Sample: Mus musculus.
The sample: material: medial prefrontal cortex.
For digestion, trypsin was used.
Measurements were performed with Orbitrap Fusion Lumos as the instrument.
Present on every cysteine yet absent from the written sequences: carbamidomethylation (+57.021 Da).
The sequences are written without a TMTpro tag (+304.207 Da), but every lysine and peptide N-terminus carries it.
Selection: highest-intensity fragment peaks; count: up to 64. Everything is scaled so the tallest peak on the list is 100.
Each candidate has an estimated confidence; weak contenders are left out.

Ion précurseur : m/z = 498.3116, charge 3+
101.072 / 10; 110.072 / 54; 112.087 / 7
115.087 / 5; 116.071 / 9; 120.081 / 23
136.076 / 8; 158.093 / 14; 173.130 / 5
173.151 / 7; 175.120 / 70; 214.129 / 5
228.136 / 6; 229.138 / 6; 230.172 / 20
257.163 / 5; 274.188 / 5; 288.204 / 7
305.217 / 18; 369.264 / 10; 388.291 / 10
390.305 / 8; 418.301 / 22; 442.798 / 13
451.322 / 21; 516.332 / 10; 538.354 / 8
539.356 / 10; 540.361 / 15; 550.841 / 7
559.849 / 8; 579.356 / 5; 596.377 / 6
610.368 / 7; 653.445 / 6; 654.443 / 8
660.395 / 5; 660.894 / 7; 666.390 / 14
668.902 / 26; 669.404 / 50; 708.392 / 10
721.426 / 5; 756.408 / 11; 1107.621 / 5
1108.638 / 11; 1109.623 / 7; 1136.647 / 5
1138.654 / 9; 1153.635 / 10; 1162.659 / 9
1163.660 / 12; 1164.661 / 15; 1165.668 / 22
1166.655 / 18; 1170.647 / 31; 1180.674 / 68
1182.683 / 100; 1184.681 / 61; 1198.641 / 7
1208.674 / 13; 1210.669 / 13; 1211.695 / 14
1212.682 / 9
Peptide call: KFFSTVR, probability 98%
Theoretical neutral mass: 1491.9059 Da; Precursor mass error: +4.7 ppm; Matched intensity: 20%; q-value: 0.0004; Species: Mus musculus
Fragment annotation: 175.12 y1, 274.19 y2, 756.41 y6, 369.26 b1²⁺, 442.80 b2²⁺, 516.33 b3²⁺, 559.85 b4²⁺, 610.37 b5²⁺, 158.09 y1-NH3, 257.16 y2-NH3, 550.84 b4-H2O²⁺, 112.09 immonium R-NH3, 120.08 immonium F, 305.22 intact tag